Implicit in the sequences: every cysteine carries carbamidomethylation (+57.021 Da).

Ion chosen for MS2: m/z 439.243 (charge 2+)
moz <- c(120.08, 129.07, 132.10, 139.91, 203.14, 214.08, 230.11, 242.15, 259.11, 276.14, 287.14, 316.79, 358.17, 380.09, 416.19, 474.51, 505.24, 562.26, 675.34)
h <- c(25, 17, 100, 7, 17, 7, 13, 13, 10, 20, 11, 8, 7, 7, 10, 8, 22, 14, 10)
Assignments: 132.10: y1 +L, 203.14: y2 +A, 276.14: b2 +FQ, 505.24: b5 +SAA, 675.34: b7 +IG, 242.15: y3-H2O, 259.11: b2-NH3, 416.19: b4-H2O, 129.07: GA internal, 230.11: SAA internal, 287.14: QSA internal, 358.17: QSAA internal, 120.08: F immonium
Likeliest peptide: FQSAAIGAL
Conf.: secure
Mods: none; Theoretical neutral mass: 876.4705 Da; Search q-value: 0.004; Measured neutral mass: 876.471 Da; Order taken from the database: F1-Q2, S3-A5, I6-G7

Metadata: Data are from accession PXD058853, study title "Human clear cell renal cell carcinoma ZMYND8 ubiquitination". The sample was prepared from Homo sapiens. The study asks how the ubiquitin ligase adaptor SPOP modifies ZMYND8 in clear cell renal cell carcinoma and drives mTOR inhibitor resistance. For this dataset, tagged ZMYND8 was co-expressed with ubiquitin and SPOP in 293T cells and immunopurified (anti-HA or anti-Flag) to map ubiquitination sites. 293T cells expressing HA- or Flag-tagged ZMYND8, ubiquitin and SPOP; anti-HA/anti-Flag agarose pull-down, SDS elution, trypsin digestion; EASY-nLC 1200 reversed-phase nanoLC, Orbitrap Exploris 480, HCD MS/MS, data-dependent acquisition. Proteolytic enzyme: trypsin. Fragments with a clear isotope pattern were recalculated as singly charged ions.